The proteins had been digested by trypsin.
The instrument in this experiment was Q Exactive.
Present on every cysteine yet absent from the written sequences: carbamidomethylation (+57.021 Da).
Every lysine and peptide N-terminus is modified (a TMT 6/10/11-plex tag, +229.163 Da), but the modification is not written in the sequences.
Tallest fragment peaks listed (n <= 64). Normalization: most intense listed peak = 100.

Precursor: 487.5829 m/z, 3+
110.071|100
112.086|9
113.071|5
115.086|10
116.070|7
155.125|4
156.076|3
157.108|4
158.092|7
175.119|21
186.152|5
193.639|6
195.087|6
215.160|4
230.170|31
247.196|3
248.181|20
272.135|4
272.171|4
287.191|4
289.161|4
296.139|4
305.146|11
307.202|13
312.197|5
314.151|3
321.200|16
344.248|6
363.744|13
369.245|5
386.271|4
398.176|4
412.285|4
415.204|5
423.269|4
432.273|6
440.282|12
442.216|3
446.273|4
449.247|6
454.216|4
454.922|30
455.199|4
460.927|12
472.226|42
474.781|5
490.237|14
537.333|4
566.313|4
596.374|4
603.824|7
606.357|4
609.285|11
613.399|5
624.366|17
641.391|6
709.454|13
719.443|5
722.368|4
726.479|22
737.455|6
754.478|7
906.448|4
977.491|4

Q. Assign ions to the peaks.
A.
- y(1) +R, 175.119
- y(3) +GG, 289.161
- b(1) +R, 386.271
- b(1)++, 193.639
- b(4) +APS, 641.391
- b(4)++, 321.200
- b(5) +I, 754.478
- b(6)++ +H, 446.273
- b(7)++ +G, 474.781
- y(1)-H2O, 157.108
- y(1)-NH3, 158.092
- y(3)-NH3, 272.135
- y(5)-H3PO4, 415.204
- y(6)-H3PO4, 472.226
- y(7)-H3PO4, 609.285
- y(7)-H3PO4++, 305.146
- y(8)-H3PO4, 722.368
- y(10)-H3PO4, 906.448
- y(11)-H3PO4, 977.491
- b(2)-NH3, 440.282
- b(3)-NH3, 537.333
- b(4)-NH3, 624.366
- b(4)-H2O++, 312.197
- b(5)-NH3, 737.455
- b(10)-H3PO4++, 566.313
- a(4), 613.399
- a(5), 726.479
- prec-H3PO4+++, 454.922
- int. HG, 195.087
- imm H, 110.071
- imm R-NH3, 112.086
- tag ion, 230.170

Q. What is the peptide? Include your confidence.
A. RAPSIHGGS(ph)GGR 99%